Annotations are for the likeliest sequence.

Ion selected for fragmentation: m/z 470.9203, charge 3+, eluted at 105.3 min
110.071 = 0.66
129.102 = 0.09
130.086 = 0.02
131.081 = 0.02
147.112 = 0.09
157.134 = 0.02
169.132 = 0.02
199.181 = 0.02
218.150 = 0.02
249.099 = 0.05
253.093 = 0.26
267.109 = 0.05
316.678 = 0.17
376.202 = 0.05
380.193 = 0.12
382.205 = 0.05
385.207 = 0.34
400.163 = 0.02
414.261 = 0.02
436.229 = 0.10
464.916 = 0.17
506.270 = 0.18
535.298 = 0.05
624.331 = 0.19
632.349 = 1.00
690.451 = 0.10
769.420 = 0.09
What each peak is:
imm. H 110.071
int EH-H2O 249.099
int EH 267.109
y5++ 316.678
int LEH 380.193
b4-H2O+ 382.205
y6++ 385.207
y3+ 436.229
parent-H2O+++ 464.916
y8++ 506.270
y4+ 535.298
b6-H2O+ 624.331
y5+ 632.349
Best candidate: QSAILEHPVFNR
Match probability: 0.90
Theoretical neutral mass: 1409.7415 Da | Mass error: -1.8 ppm | Backbone bonds with an ion: 5 of 11 | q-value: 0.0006 | Neutral mass: 1409.739 Da | Stretches of unproven order: Q1-I4, L5-E6, F10-R12

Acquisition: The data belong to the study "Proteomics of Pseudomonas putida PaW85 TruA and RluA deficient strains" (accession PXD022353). Taxonomy: Pseudomonas putida KT2440. Proteolysis: trypsin. The mass spectrometer used for acquisition was LTQ Orbitrap XL.